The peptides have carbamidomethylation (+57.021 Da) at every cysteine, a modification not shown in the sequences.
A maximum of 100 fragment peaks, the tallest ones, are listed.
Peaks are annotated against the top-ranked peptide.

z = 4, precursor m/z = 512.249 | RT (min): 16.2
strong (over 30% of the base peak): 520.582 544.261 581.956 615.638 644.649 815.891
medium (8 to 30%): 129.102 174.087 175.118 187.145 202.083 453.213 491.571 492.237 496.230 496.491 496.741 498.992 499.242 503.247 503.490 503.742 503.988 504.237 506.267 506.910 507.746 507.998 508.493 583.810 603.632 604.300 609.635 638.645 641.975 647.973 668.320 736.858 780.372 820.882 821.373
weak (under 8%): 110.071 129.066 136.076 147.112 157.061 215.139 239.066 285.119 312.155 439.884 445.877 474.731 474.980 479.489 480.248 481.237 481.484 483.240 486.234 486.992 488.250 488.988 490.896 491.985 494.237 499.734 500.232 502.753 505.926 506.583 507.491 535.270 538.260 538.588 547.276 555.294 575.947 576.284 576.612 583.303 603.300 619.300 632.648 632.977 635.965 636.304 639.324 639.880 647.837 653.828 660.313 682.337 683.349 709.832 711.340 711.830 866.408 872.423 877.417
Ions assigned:
175.12: y1
453.21: y3
866.41: y7
547.28: y9 2+
604.30: y10 2+
668.32: y11 2+
445.88: y11 3+
736.86: y12 2+
491.57: y12 3+
780.37: y13 2+
520.58: y13 3+
815.89: y14 2+
544.26: y14 3+
872.42: y15 2+
581.96: y15 3+
615.64: y16 3+
644.65: y17 3+
202.08: b2
711.34: b7
619.30: b12 2+
502.75: y8-H2O 2+
503.25: y8-NH3 2+
538.26: y9-H2O 2+
285.12: b3-H2O
503.74: b10-H2O 2+
504.24: b10-NH3 2+
174.09: a2
683.35: a7
507.75: precursor-H2O 4+
508.00: precursor-NH3 4+
187.15: internal TI-CO
215.14: internal TI
110.07: H immonium
136.08: Y immonium
Putative IDs:
1. NSTIASHQNARGQEVYDR 99%
PTMs: none
Molecular formula: C83H132N30O31
Bond coverage: 13 of 17
Residues the ladder does not order: A10-R11, Q13-V15, Y16-D17

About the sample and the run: Experimental condition: run type: standard. Fragmentation | HCD. No biological sample was used; the peptides were synthesised.